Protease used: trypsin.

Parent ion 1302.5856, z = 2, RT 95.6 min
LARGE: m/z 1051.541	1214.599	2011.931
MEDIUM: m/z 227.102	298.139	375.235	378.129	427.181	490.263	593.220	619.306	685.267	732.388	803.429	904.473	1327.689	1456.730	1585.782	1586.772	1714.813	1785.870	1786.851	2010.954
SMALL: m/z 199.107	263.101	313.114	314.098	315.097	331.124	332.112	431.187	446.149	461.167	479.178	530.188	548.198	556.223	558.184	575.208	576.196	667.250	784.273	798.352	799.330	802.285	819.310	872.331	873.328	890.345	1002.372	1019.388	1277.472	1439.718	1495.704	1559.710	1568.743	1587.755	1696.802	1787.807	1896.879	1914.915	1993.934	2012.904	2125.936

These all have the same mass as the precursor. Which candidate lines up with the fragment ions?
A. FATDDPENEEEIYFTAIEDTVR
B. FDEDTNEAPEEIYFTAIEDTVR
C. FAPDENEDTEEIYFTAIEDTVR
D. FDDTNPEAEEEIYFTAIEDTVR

Candidate D.

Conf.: near certain, 99%
Fragment annotation: 375.235: y3; 490.263: y4; 619.306: y5; 732.388: y6; 803.429: y7; 904.473: y8; 1051.541: y9; 1214.599: y10; 1327.689: y11; 1456.730: y12; 1585.782: y13; 1714.813: y14; 1785.870: y15; 1914.915: y16; 2011.931: y17; 263.101: b2; 378.129: b3; 479.178: b4; 593.220: b5; 819.310: b7; 890.345: b8; 1019.388: b9; 1277.472: b11; 1439.718: y12-NH3; 1568.743: y13-NH3; 1696.802: y14-H2O; 1896.879: y16-H2O; 1993.934: y17-H2O; 461.167: b4-H2O; 575.208: b5-H2O; 576.196: b5-NH3; 802.285: b7-NH3; 872.331: b8-H2O; 873.328: b8-NH3; 1002.372: b9-NH3; 199.107: internal PE-CO; 227.102: internal PE; 298.139: internal PEA; 313.114: internal DTN-H2O; 331.124: internal DTN; 427.181: internal PEAE; 446.149: internal DDTN; 556.223: internal PEAEE; 685.267: internal PEAEEE; 1586.772: y13 isotope